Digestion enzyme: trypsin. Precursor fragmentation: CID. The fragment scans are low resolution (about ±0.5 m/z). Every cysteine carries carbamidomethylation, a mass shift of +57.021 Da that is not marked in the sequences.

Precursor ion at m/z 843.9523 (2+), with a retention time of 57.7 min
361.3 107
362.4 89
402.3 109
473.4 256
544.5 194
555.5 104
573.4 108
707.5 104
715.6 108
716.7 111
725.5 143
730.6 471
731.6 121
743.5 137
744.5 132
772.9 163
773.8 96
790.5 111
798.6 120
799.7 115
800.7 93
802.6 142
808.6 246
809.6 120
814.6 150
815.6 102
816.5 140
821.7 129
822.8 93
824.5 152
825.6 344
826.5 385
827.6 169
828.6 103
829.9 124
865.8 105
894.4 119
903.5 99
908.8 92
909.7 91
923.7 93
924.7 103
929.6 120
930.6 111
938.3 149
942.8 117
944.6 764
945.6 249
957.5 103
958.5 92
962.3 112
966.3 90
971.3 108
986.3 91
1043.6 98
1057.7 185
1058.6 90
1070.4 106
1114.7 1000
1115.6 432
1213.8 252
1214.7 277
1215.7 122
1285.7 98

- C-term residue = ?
  Arginine, written R.

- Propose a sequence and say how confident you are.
  LSSWVGLVDWAAVQR (confidence 0.99)

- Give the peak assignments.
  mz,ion
1114.7,y10
944.6,y8
730.6,y6
1115.6,y10 13C
1214.7,b11
473.4,y4
1213.8,y11
945.6,y8 13C
544.5,y5
1057.7,y9
824.5,b8-H2O
725.5,b7-H2O
743.5,b7
1215.7,b11 13C
731.6,y6 13C
402.3,y3
573.4,b5
555.5,b5-H2O
957.5,b9
1285.7,b12
1058.6,y9 13C

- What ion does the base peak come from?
  For m/z 1114.7, the assignment is y10: the last 10 residues (GLVDWAAVQR), charge 1+.

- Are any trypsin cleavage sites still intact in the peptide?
  No site was missed.

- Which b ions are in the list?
  b5, b7, b9, b11 and b12.